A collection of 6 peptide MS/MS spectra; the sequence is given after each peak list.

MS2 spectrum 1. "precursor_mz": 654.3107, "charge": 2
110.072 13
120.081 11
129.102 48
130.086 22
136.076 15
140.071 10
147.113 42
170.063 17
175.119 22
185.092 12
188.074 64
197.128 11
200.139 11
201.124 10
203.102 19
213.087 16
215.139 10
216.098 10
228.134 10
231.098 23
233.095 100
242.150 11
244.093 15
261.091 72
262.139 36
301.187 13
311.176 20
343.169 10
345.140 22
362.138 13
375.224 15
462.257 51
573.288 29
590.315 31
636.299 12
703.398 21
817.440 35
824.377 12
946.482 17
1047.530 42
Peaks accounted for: y1 +K (147.11) | y2 +D (262.14) | y3 +L (375.22) | y4 +S (462.26) | y5 +Q (590.32) | y6 +I (703.40) | y7 +N (817.44) | y8 +E (946.48) | y9 +T (1047.53) | b2 +ME (261.09) | b3 +T (362.14) | y1-H2O (129.10) | y1-NH3 (130.09) | y5-NH3 (573.29) | a2 (233.10) | NI-CO internal (200.14) | SL internal (201.12) | ET-CO internal (203.10) | ET-H2O internal (213.09) | QS internal (216.10) | NI internal (228.13) | ET internal (231.10) | IQ internal (242.15) | EN internal (244.09) | TEN internal (345.14)
Best candidate: METENIQSLDK [very strong, 99%]
Precursor error: -0.5 ppm

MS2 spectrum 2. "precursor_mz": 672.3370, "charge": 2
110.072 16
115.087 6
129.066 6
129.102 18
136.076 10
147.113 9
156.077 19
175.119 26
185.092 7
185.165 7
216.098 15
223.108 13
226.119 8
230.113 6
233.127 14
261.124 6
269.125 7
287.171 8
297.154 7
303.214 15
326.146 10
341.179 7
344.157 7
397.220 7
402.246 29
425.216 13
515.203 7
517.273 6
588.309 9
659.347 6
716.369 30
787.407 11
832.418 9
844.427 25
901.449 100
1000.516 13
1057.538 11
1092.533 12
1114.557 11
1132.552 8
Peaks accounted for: y1 +R (175.12) | y3 +LN (402.25) | y4 +D (517.27) | y5 +A (588.31) | y6 +A (659.35) | y7 +G (716.37) | y8 +A (787.41) | y9 +G (844.43) | y10 +G (901.45) | y11 +V (1000.52) | y12 +G (1057.54) | y13 +G (1114.56) | b2 +GA (129.07) | b3 +T (230.11) | b5 +GG (344.16) | b4-H2O (269.13) | b5-H2O (326.15) | b6-H2O (425.22) | TGG internal (216.10)
Best candidate: GATGGVGGAGAADLNR [very strong, 99%]
Precursor error: +0.4 ppm

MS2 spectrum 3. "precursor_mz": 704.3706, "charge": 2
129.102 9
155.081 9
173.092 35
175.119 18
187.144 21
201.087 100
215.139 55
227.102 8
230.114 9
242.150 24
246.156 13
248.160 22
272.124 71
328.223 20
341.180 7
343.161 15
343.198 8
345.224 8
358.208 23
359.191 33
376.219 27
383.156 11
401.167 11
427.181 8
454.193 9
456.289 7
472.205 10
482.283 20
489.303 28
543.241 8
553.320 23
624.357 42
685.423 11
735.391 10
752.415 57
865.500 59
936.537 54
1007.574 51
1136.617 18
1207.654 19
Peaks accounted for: y1 +R (175.12) | y2 +A (246.16) | y3 +V (345.22) | y4 +H (482.28) | y5 +A (553.32) | y6 +A (624.36) | y7 +Q (752.42) | y8 +L (865.50) | y9 +A (936.54) | y10 +A (1007.57) | y11 +E (1136.62) | y12 +A (1207.65) | b2 +AE (201.09) | b3 +A (272.12) | b4 +E (401.17) | b5 +A (472.21) | b6 +A (543.24) | y7-NH3 (735.39) | b4-H2O (383.16) | b5-H2O (454.19) | a2 (173.09) | LQ internal (242.15) | AEAA internal (343.16)
Best candidate: AEAEAALQAAHVAR [very strong, 99%]
Precursor error: +0.0 ppm

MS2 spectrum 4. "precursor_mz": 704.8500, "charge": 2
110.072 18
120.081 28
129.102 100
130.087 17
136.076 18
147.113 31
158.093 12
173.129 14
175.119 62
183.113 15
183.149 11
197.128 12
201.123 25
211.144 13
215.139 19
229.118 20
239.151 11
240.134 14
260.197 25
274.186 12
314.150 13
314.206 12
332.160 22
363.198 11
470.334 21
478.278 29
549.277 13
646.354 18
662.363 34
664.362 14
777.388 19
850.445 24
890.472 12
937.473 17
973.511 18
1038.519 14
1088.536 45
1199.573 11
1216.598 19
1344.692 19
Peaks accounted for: y1 +R (175.12) | y3 +ST (363.20) | y4 +W (549.28) | y5 +L (662.36) | y6 +D (777.39) | y7 +I (890.47) | y1-NH3 (158.09) | y8-CH4SO (973.51) | y9-CH4SO (1088.54) | y10-CH4SO (1216.60) | b2-H2O (239.15) | b2-NH3 (240.13)
Best candidate: KQDM(+15.99)IDLWSTR [very strong, 99%]
Precursor error: +2.7 ppm; Protein: Large ribosomal subunit protein bL20m (LOC118262058, Q95UN2)

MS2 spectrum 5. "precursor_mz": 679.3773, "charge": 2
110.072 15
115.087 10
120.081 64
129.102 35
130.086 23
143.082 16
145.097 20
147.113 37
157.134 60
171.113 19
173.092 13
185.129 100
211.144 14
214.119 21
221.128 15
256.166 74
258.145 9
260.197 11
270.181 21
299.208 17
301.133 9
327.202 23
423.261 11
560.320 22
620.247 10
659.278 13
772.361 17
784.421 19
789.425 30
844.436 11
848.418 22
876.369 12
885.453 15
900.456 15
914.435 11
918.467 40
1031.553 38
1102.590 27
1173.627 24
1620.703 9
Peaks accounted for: y1 +K (147.11) | y2 +I (260.20) | y3 +Y (423.26) | y4 +H (560.32) | y6 +TQ (789.43) | y7 +E (918.47) | y8 +L (1031.55) | y9 +A (1102.59) | y10 +A (1173.63) | b2 +LA (185.13) | b3 +A (256.17) | b4 +A (327.20) | y1-H2O (129.10) | y1-NH3 (130.09) | y7-H2O (900.46) | a2 (157.13) | a4 (299.21) | AA-CO internal (115.09) | AA internal (143.08) | AAA internal (214.12) | immonium H (110.07)
Best candidate: LAAALETQHYIK [very strong, 99%]
Precursor error: -0.1 ppm

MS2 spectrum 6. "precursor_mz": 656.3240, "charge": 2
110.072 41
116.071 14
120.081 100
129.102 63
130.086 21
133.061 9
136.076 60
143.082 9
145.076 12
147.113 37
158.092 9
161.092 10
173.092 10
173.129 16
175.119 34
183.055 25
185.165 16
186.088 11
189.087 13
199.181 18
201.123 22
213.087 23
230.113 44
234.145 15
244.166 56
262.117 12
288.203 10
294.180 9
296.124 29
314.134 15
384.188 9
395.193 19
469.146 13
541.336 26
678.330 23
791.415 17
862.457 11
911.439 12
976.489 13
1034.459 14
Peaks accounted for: y1 +K (147.11) | y2 +S (234.15) | y6 (678.33) | y7 +L (791.42) | y8 +A (862.46) | y9 +N (976.49) | b2 +ST (189.09) | y1-H2O (129.10) | y1-NH3 (130.09) | a2 (161.09) | immonium F (120.08)
Best candidate: STFNALSDEISK [very strong, 99%]
Precursor error: -1.5 ppm; Protein: Uncharacterized protein LOC118262330 (LOC118262330, A0A9R0CU73)

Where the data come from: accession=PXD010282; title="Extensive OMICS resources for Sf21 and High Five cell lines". The study covers Spodoptera frugiperda and Trichoplusia ni. The protein sample was treated with trypsin for digestion. Processing: isotope clusters collapsed and converted to charge 1; other peaks left as measured.